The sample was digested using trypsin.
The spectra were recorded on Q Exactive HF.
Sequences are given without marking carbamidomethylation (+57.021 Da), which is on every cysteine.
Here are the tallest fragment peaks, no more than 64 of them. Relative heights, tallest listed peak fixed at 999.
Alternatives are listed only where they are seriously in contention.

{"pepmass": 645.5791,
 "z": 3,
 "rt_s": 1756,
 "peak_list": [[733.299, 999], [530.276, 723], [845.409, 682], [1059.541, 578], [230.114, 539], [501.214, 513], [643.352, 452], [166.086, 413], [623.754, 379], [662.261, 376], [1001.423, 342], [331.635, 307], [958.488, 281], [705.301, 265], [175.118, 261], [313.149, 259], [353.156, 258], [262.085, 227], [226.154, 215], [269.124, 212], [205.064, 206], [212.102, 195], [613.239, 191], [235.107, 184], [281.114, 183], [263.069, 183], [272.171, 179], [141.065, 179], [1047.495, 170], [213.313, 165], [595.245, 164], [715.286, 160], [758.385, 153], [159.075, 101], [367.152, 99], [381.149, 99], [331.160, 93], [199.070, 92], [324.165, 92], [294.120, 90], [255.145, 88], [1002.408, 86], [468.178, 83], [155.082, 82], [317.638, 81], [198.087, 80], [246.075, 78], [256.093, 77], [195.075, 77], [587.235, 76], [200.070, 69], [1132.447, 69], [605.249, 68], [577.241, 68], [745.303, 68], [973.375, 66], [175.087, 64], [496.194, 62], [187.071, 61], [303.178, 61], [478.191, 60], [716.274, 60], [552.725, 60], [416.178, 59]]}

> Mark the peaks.
| m/z | ion |
|---|---|
| 166.086 | y1 |
| 281.114 | y2 |
| 187.071 | b2 |
| 381.149 | b4 |
| 468.178 | b5 |
| 605.249 | b6 |
| 662.261 | b7 |
| 331.635 | b7++ |
| 733.299 | b8 |
| 367.152 | b8++ |
| 1001.423 | b12 |
| 501.214 | b12++ |
| 1132.447 | b13 |
| 595.245 | b14++ |
| 623.754 | b15++ |
| 478.191 | y5-CH4SO |
| 587.235 | b6-H2O |
| 294.120 | b6-H2O++ |
| 715.286 | b8-H2O |
| 745.303 | b18-H2O++ |
| 159.075 | a2 |
| 353.156 | a4 |
| 705.301 | a8 |
| 212.102 | internal-PGG |
| 262.085 | internal-GGM(ox) |
| 269.124 | internal-PGGG |

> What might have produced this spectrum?
DAGHSHGAPGGGMGGM(ox)GGM(ox)DF
Conf.: 98%

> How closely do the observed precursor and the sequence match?
Calculated m/z 645.5787 implies an error of +0.7 ppm.